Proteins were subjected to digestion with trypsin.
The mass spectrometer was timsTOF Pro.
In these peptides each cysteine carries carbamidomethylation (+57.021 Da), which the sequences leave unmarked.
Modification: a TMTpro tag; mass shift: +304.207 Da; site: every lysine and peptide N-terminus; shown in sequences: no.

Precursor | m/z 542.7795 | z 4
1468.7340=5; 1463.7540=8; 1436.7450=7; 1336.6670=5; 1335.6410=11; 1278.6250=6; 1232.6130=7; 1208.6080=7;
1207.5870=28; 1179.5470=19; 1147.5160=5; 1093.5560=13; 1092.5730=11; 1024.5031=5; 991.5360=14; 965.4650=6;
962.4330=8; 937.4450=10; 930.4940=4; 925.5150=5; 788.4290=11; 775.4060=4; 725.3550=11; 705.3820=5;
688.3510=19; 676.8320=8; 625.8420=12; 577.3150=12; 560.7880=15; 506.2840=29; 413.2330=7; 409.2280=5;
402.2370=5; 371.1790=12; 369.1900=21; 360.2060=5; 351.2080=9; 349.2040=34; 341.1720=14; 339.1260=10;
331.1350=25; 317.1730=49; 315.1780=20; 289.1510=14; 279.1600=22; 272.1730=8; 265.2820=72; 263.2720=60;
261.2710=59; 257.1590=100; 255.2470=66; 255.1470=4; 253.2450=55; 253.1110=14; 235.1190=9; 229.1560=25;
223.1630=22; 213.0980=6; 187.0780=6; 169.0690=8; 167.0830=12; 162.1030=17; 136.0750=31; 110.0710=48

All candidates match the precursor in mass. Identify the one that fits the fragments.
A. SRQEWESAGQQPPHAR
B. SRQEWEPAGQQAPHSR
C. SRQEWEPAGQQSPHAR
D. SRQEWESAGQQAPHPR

It's D: SRQEWESAGQQAPHPR. b and y ions matched in the spectrum: 7 for A, 2 for B, 2 for C and 10 for D.

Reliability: 0.99
Ion assignments: 272.17 = y2, 409.23 = y3, 506.28 = y4, 577.32 = y5, 705.38 = y6, 991.54 = b5, 560.79 = b6^2, 1207.59 = b7, 1278.63 = b8, 1335.64 = b9, 255.15 = y2-NH3, 688.35 = y6-NH3, 788.43 = b4-NH3, 110.07 = imm. H